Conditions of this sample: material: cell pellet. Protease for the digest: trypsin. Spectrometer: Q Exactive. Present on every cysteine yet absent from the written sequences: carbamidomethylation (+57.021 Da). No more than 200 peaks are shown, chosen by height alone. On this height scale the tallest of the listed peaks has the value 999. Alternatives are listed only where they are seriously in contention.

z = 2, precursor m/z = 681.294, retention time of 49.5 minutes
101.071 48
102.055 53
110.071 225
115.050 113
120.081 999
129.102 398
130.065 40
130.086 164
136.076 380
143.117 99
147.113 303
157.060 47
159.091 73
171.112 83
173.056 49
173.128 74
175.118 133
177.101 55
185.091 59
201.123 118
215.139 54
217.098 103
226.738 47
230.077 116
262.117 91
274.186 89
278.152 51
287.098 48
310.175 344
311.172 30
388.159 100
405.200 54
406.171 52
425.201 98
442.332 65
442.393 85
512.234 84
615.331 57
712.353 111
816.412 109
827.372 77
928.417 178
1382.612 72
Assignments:
y1	147.113
y2	310.175
y3	425.201
y4	512.234
y6	712.353
y7	827.372
y8	928.417
b2	115.050
b3	230.077
b4	287.098
y1-H2O	129.102
y1-NH3	130.086
GD internal	173.056
SL-CO internal	173.128
SL internal	201.123
imm F	120.081
imm Y	136.076
Top hit: GGDGFTDSLSDYK
Estimated probability: 0.99
Modified residues: none
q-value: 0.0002
Protein: Right handed beta helix domain-containing protein (HMPREF9195_01518, A0AA87NR42)
Position in protein: 1517-1529
Observed mass: 1360.573 Da
Order taken from the database: S8-L9